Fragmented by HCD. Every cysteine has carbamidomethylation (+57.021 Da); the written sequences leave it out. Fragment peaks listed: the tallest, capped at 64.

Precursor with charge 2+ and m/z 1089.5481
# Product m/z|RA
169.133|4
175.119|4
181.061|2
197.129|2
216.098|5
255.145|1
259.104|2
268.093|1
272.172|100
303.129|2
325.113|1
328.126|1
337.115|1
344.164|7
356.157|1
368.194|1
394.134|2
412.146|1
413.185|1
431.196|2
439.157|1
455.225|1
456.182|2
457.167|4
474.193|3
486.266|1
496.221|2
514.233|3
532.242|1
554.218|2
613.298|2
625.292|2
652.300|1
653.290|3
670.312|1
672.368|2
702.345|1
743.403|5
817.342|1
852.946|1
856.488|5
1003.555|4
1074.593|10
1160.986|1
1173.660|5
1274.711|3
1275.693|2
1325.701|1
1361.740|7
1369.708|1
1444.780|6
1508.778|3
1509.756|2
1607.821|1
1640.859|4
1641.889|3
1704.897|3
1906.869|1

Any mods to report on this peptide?
Yes, report oxidation on M8.

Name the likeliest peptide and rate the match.
SQSGNPVM(ox)STVAFLASVVDPR - 99%

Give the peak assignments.
mz,ion
169.133,PV-CO internal
175.119,y1+
197.129,PV internal
216.098,b2+
255.145,y2-NH3+
259.104,SGN internal
272.172,y2+
303.129,b3+
344.164,PVM(ox) internal
356.157,SGNP internal
368.194,GNPV internal
431.196,PVM(ox)S internal
456.182,b5-H2O+
457.167,b5-NH3+
474.193,b5+
486.266,y4+
532.242,PVM(ox)ST internal
554.218,b6-NH3+
652.300,b7-H2O+
653.290,b7-NH3+
670.312,b7+
672.368,y6+
743.403,y7+
817.342,b8+
852.946,y16++
856.488,y8+
1003.555,y9+
1074.593,y10+
1173.660,y11+
1274.711,y12+
1361.740,y13+
1444.780,y14-CH4SO+
1508.778,y14+
1704.897,y16+

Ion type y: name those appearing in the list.
y1, y2, y4, y6, y7, y8, y9, y10, y11, y12, y13, y14 and y16.

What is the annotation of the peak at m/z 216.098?
The annotation at m/z 216.098 is b2+, which stands for the first 2 residues (SQ), charge 1+.

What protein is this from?
SWI/SNF complex subunit SMARCC1 (SMARCC1, Q92922), residues 689 to 709 (not unique: other genes encoding it, 1).

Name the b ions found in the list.
b2, b3, b5, b7 and b8.